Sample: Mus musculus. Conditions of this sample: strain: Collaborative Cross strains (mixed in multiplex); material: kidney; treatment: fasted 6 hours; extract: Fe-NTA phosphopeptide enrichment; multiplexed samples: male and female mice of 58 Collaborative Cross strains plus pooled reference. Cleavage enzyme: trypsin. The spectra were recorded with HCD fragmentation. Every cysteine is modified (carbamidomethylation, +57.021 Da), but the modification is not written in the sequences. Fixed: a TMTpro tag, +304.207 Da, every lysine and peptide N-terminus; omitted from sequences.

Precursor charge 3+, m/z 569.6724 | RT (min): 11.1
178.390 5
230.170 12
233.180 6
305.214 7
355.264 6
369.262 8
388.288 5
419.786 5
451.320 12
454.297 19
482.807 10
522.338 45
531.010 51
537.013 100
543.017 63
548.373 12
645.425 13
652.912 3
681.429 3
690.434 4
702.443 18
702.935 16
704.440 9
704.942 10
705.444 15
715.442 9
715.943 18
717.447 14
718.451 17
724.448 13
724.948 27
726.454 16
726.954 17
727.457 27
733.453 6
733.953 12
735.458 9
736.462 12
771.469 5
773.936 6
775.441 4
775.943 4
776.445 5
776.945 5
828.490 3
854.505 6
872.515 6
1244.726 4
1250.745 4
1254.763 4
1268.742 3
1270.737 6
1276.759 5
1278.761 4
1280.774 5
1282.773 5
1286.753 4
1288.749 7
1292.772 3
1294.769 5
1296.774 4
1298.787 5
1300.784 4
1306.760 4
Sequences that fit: {"KTS[Phospho]GPPK": "98%"}
PTMs: phosphorylation on S3
Molecular formula: C55[13C]21H131N12[15N]6O22P
Calculated monoisotopic mass: 1705.9950 Da
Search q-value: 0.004
Taxon: Mus musculus
Order taken from the database: none
Peak labels: [(451.320, "y1"), (548.373, "y2"), (645.425, "y3"), (702.443, "y4"), (369.262, "b1 2+"), (419.786, "b2 2+"), (771.469, "y5-H3PO4"), (872.515, "y6-H3PO4"), (454.297, "b3-H3PO4 2+"), (482.807, "b4-H3PO4 2+"), (537.013, "p-H3PO4 3+"), (305.214, "whole tag")]